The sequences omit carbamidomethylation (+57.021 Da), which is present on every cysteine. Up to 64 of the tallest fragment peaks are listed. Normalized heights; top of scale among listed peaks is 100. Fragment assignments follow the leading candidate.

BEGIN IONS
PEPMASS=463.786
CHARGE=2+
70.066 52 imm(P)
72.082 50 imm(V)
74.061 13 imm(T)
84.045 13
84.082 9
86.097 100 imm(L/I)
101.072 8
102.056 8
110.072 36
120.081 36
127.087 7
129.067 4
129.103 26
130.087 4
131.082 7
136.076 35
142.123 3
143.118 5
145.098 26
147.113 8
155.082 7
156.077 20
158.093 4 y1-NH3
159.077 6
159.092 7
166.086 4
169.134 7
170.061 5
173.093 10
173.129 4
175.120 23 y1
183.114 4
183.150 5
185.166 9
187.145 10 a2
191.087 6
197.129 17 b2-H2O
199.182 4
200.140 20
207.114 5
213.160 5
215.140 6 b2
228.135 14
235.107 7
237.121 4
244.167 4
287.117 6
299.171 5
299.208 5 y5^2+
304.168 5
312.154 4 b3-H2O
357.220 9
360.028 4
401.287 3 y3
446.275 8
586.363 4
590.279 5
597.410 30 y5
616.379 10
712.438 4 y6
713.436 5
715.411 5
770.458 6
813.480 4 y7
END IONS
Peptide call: LTDPVLLR
Certainty: 0.98
Chemical formula: C42H75N11O12; Bond coverage: 5 of 7; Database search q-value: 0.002; From protein: Amidohydrolase (SRIMR7_05515, A0ABY3YU99); Position in protein: 214-221; Stretches of unproven order: P4-V5

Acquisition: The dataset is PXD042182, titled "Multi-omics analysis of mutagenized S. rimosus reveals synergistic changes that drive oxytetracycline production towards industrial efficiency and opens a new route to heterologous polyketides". The analysed material came from Streptomyces rimosus subsp. rimosus. Protease for the digest: trypsin. The mass spectrometer was Q Exactive HF. The software merged each recognised isotope cluster into one peak at charge 1.